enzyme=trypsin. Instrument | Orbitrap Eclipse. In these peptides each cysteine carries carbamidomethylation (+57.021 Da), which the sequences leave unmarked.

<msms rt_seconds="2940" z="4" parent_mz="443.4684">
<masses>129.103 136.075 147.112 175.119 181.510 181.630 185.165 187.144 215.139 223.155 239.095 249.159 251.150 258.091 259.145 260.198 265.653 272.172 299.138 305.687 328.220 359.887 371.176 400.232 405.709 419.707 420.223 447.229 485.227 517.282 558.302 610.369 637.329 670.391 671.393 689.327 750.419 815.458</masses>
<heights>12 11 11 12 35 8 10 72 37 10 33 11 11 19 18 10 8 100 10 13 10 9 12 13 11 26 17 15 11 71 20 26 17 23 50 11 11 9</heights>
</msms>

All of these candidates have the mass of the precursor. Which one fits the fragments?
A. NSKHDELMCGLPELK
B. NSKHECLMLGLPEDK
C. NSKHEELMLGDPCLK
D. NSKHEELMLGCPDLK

C, sequence NSKHEELMLGDPCLK.

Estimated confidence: very high
Matched peaks: 129.10 = y1-H2O | 147.11 = y1 | 259.15 = y4 2+ | 260.20 = y2 | 371.18 = PCL internal | 419.71 = b7 2+ | 420.22 = y3 | 485.23 = b8 2+ | 517.28 = y4 | 689.33 = y6